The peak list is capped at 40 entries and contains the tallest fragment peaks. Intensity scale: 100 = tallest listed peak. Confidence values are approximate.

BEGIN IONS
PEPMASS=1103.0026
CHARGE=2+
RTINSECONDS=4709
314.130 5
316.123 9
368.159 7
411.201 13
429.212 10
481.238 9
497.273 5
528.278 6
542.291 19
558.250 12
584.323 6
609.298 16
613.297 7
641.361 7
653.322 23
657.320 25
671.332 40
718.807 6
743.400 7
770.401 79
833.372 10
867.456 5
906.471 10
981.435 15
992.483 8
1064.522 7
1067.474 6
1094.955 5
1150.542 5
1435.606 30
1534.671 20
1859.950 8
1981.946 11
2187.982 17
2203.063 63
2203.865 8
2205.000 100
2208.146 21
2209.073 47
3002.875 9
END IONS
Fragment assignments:
981.435  y_8
1435.606  y_13
1534.671  y_14
316.123  b_2
429.212  b_3
542.291  b_4
671.332  b_5
770.401  b_6
867.456  b_7
411.201  b_3-H2O
653.322  b_5-H2O
906.471  b_8-H2O
2205.000  prec
Putative peptide: EWLIEVPGNADPM[Oxidation]EDQFAK (high, 90%)
Theoretical neutral mass: 2204.0096 Da
Precursor error: -8.6 ppm
Cleavages seen: 7 of 18
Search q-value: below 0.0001
Source protein: Ribosome biogenesis regulatory protein homolog (RRS1, Q2KIH4)
Residues: 155-173
Species: Bos taurus

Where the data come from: The material is from Bos taurus. Sample conditions: strain: Holstein (donor dams); material: pooled embryos; setting: developed in vivo; time: blastocyst. The proteins were cleaved with trypsin. MS/MS acquired on timsTOF Pro.